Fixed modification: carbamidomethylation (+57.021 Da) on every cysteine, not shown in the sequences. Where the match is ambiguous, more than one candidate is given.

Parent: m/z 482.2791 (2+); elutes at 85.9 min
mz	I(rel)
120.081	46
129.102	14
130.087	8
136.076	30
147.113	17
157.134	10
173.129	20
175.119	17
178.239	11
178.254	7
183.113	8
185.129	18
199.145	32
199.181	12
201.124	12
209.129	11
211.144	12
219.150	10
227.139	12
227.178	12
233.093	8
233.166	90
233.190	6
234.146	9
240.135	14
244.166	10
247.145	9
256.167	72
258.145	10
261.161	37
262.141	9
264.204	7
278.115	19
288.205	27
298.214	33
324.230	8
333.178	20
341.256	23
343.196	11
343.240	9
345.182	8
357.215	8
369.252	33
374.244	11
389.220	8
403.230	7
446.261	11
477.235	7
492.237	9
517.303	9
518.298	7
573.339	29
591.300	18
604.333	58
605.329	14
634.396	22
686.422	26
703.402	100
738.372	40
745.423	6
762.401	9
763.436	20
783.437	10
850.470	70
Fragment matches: 120.081 = F immonium | 129.102 = y1-H2O | 130.087 = y1-NH3 | 147.113 = y1 | 233.166 = a2 | 240.135 = internal VSA-H2O | 256.167 = internal AIA | 258.145 = internal VSA | 261.161 = b2 | 262.141 = y2 | 333.178 = y3 | 343.196 = y7-H2O++ | 446.261 = y4 | 517.303 = y5 | 518.298 = b5 | 604.333 = y6 | 703.402 = y7 | 850.470 = y8
Best candidate: LFVSAIADK (very strong, 99%)
Formula: C45H74N10O13
Calculated mass: 962.5437 Da
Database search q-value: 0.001
Precursor neutral mass: 962.544 Da

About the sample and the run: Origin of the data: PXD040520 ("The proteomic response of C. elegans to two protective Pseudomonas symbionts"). Sample origin: Caenorhabditis elegans. About 1,500 worms per replicate were lysed with SDS/guanidinium buffer, sonicated with glass beads, reduced, alkylated and digested by SP3. Label-free DDA HCD nanoLC-MS/MS used a 2 h gradient on a 50 cm C18 column with an Orbitrap Fusion Lumos. Sample conditions: material: whole body; genotype: wild type; treatment: Escherichia coli OP50 (control); time: 12 h post L4 (young adult); medium: peptone-free medium plates. The peptides result from digestion with trypsin. Which instrument and fragmentation? Orbitrap Fusion Lumos and HCD.